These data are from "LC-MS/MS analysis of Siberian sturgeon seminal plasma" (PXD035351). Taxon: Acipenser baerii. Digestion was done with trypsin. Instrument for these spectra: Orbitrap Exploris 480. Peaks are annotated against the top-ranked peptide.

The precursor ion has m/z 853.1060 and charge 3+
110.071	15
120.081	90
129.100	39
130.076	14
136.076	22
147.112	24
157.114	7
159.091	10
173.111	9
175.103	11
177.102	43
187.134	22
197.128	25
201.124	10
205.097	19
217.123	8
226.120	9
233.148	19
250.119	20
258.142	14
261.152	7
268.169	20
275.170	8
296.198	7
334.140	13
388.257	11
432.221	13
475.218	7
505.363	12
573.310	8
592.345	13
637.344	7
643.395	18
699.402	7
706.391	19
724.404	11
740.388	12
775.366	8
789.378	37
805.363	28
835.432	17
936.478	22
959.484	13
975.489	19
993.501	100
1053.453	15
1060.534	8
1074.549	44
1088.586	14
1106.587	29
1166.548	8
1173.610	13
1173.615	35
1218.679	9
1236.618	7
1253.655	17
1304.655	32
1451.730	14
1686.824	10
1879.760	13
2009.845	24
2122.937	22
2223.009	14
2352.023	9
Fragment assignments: y1 +K at 147.112, y2 +Q at 275.170, y3 +L at 388.257, y4++ +F at 268.169, y5 +G at 592.345, y6 +N at 706.391, y7 +E at 835.432, y8 +T at 936.478, y9 +G at 993.501, y10 +I at 1106.587, y11 +F at 1253.655, b7 at 699.402, b10 +PYD at 1074.549, b11 +V at 1173.615, b12 +M at 1304.655, b13 +F at 1451.730, y2-NH3 at 258.142, y9-H2O at 975.489, y10-H2O at 1088.586, y11-NH3 at 1236.618, b2-H2O at 197.128, internal-GF-CO at 177.102, internal-GF at 205.097, internal-PYDV at 475.218, F immonium at 120.081, Y immonium at 136.076
Top candidate: ITALDGKPYDVMFIGTENGFLQK
Confidence in the match: confident, 99%
Also possible: none
Modifications: none; Elemental formula: C117H181N27O35S; Theoretical neutral mass: 2556.2934 Da; Error: +1.1 ppm; Share of listed intensity explained: 56%; Bonds covered: 14 of 22; Neutral mass: 2556.296 Da; Residues the ladder does not order: I1-K7, P8-D10